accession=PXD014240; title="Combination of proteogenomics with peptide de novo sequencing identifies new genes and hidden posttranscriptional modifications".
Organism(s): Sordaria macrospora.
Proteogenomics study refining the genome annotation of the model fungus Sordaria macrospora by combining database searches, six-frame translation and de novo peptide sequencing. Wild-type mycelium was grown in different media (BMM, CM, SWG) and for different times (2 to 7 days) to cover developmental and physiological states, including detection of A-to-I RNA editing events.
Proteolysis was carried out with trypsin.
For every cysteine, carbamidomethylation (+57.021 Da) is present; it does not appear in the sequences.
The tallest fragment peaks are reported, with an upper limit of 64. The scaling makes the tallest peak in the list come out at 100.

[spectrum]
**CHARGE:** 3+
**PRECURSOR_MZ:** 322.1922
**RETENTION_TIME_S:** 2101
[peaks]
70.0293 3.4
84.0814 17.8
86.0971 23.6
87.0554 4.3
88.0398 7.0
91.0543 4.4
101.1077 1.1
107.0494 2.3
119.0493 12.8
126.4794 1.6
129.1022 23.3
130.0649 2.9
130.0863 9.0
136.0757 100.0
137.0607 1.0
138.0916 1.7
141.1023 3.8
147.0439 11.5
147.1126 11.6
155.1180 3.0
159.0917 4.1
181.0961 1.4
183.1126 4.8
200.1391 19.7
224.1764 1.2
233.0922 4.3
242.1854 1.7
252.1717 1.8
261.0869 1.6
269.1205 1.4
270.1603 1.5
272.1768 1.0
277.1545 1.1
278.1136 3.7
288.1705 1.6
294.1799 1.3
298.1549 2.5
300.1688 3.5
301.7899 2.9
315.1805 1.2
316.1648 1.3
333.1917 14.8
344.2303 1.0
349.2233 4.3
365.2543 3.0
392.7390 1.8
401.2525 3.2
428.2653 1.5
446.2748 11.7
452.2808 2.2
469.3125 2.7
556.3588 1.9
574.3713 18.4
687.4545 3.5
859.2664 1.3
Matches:
  YNIKLWK (confidence 0.99)
Modifications: none | Molecular formula: C48H73N11O10 | Calculated monoisotopic mass: 963.5542 Da | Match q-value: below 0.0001 | Species: Sordaria macrospora | Observed mass: 963.555 Da | Order taken from the database: none
Peak labels: 147.1126 = y1 +K, 333.1917 = y2 +W, 446.2748 = y3 +L, 574.3713 = y4 +K, 687.4545 = y5 +I, 344.2303 = y5^2, 401.2525 = y6^2 +N, 278.1136 = b2 +YN, 129.1022 = y1-H2O, 130.0863 = y1-NH3, 315.1805 = y2-H2O, 316.1648 = y2-NH3, 428.2653 = y3-H2O, 556.3588 = y4-H2O, 392.7390 = y6-NH3^2, 261.0869 = b2-NH3, 242.1854 = int IK, 272.1768 = int LW-CO, 300.1688 = int LW, 469.3125 = int NIKL, 84.0814 = imm(K-NH3), 86.0971 = imm(L/I), 87.0554 = imm(N), 101.1077 = imm(K), 136.0757 = imm(Y), 159.0917 = imm(W)